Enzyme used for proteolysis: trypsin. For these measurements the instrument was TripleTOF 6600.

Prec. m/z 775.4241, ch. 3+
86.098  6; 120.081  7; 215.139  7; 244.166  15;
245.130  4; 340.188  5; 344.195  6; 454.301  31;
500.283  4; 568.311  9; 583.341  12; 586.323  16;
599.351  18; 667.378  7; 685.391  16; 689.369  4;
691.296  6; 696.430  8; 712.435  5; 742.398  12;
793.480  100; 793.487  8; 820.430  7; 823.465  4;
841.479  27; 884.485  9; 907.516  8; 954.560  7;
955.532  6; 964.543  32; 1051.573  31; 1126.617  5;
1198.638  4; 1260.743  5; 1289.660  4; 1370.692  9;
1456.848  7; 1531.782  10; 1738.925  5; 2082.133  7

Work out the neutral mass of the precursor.
Take the m/z, subtract 1.00728, multiply what remains by 3, and you get 2323.250 Da.

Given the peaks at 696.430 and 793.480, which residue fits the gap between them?
Gap of 97.050 observed, consistent with residue mass 97.053 for proline (P).

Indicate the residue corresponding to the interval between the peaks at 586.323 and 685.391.
Here the gap is 99.068, a match for valine (V) with its residue mass of 99.068.

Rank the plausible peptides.
ELPFVVGVLGDFSGNPLEPLPK (99%)

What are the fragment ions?
86.098 -> imm(L/I); 120.081 -> imm(F); 215.139 -> a(2); 244.166 -> y(2); 245.130 -> int PF; 340.188 -> b(3); 344.195 -> int PFV; 454.301 -> y(4); 500.283 -> int PFVVG; 568.311 -> b(5)-H2O; 583.341 -> y(5); 586.323 -> b(5); 599.351 -> int PFVVGV; 667.378 -> b(6)-H2O; 685.391 -> b(6); 696.430 -> y(6); 742.398 -> y(14)(2+); 793.480 -> y(7); 820.430 -> y(16)(2+); 823.465 -> b(8)-H2O; 841.479 -> b(8); 907.516 -> y(8); 954.560 -> b(9); 964.543 -> y(9); 1051.573 -> y(10); 1126.617 -> b(11); 1198.638 -> y(11); 1370.692 -> y(13); 1531.782 -> b(15); 1738.925 -> y(17); 2082.133 -> y(20)